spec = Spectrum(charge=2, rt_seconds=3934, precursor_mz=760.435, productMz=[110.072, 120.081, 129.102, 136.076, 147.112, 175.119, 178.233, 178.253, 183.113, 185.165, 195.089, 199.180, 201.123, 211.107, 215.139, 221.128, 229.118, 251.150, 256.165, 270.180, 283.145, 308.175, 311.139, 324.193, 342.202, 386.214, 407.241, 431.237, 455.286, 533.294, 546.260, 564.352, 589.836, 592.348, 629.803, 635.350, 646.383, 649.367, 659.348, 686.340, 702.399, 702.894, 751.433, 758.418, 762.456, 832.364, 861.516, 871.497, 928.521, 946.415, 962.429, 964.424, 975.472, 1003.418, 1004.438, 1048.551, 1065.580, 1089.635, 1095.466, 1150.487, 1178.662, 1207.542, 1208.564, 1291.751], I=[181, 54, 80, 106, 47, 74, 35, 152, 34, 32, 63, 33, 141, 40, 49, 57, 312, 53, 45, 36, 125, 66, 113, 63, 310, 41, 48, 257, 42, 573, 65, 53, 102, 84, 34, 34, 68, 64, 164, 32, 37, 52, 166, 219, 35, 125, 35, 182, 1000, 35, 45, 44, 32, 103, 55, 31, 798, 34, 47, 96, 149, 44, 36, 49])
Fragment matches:
| m/z | ion |
|---|---|
| 175.119 | y(1) |
| 431.237 | y(4) |
| 546.260 | y(5) |
| 659.348 | y(6) |
| 758.418 | y(7) |
| 871.497 | y(8) |
| 928.521 | y(9) |
| 1065.580 | y(10) |
| 533.294 | y(10)++ |
| 1178.662 | y(11) |
| 589.836 | y(11)++ |
| 1291.751 | y(12) |
| 646.383 | y(12)++ |
| 229.118 | b(2) |
| 342.202 | b(3) |
| 455.286 | b(4) |
| 592.348 | b(5) |
| 649.367 | b(6) |
| 762.456 | b(7) |
| 861.516 | b(8) |
| 1089.635 | b(10) |
| 1048.551 | y(10)-NH3 |
| 211.107 | b(2)-H2O |
| 324.193 | b(3)-H2O |
| 201.123 | a(2) |
| 564.352 | a(5) |
| 751.433 | precursor-H2O++ |
| 195.089 | internal HG |
| 251.150 | internal IH |
| 270.180 | internal GLV |
| 407.241 | internal HGLV |
| 110.072 | imm H |
Call: EVLIHGLVLDAQGR
Match probability: 0.99
Could also be: none close
PTMs: none; Theoretical neutral mass: 1518.8518 Da; Explained intensity: 74%; Backbone bonds with an ion: 10 of 13; Precursor neutral mass: 1518.855 Da; Residues the ladder does not order: E1-V2, A11-G13

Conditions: The sample originates from Moorella thermoacetica ATCC 39073. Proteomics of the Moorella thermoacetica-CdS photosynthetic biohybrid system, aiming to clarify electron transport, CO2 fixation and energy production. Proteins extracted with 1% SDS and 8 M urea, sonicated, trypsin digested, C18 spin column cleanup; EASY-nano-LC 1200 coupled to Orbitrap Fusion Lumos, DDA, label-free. Conditions of this sample: strain: ATCC 39073. The sample was digested using trypsin. MS instrument: Orbitrap Fusion Lumos | fragmentation: HCD.